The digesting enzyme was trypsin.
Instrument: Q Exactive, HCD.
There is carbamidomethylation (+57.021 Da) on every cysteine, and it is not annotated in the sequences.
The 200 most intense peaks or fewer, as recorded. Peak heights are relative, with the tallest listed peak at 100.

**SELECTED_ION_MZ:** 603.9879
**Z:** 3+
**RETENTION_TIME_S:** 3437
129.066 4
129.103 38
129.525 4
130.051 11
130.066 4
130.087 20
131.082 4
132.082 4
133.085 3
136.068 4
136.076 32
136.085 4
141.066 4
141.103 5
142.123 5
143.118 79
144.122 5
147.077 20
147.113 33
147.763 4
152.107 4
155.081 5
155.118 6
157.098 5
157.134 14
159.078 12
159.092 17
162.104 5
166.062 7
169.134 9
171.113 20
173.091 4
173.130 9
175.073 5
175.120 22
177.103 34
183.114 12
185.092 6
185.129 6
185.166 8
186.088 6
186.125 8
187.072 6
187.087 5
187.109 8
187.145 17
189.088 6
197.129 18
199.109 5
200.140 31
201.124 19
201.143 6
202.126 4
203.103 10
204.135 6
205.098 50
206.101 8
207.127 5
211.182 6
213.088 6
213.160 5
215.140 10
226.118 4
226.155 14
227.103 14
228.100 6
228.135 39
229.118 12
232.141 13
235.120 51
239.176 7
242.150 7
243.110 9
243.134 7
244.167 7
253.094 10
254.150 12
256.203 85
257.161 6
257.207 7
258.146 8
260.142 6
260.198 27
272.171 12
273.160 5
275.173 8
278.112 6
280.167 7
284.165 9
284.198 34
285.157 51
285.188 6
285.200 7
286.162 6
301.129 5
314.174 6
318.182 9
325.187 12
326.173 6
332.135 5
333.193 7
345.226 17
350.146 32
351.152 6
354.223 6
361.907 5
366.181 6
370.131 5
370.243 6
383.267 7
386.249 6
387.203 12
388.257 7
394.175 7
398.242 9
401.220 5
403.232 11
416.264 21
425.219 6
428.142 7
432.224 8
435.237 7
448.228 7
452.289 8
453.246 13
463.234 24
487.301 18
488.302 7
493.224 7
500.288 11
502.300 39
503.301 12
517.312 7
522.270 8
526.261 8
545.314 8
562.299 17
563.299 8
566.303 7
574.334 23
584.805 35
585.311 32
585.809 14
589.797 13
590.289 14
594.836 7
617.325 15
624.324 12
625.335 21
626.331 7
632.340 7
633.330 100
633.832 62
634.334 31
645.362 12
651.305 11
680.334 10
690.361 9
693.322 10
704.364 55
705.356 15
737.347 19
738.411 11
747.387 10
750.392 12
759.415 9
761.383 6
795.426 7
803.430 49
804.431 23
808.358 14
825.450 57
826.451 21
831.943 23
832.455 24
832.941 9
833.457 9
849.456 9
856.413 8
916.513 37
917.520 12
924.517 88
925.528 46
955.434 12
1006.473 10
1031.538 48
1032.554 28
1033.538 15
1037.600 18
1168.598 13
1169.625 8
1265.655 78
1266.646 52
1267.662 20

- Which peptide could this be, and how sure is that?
  FGLNIPHDIVSDNGALK, 0.99

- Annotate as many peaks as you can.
  129.103: y1-H2O
130.087: y1-NH3
147.113: y1
177.103: a2
187.087: b2-H2O
205.098: b2
206.101: b2 isotope
242.150: int(GAL)
243.110: int(NGA)
260.198: y2
285.157: int(GLN)
286.162: int(GLN) isotope
318.182: b3
325.187: int(NIP)
350.146: int(PHD)
351.152: int(PHD) isotope
366.181: int(HDI)
388.257: y4
398.242: int(GLNI)
432.224: b4
463.234: int(IPHD)
502.300: y5
503.301: y5 isotope
517.312: a5
545.314: b5
562.299: int(PHDIV)
563.299: int(PHDIV) isotope
584.805: y11 2+
585.311: y11 2+ isotope
585.809: y11 2+ 2nd isotope
617.325: y6
624.324: y12-H2O 2+
625.335: b6-NH3
633.330: y12 2+
633.832: y12 2+ isotope
634.334: y12 2+ 2nd isotope
704.364: y7
803.430: y8
804.431: y8 isotope
831.943: y16 2+
916.513: y9
917.520: y9 isotope
1031.538: y10
1168.598: y11
1265.655: y12

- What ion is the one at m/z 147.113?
  The peak at m/z 147.113 is assigned to y1, which represents the last residue (K), charge 1+.

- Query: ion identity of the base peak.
  You are looking at y12 2+ at m/z 633.330, which corresponds to the last 12 residues (PHDIVSDNGALK), charge 2+.

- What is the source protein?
  Proline-rich protein 4 (PRP4, Q9T0I5, Arabidopsis thaliana), residues 78 to 94 (not unique: other genes encoding it, 3).

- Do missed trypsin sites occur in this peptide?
  No missed cleavages.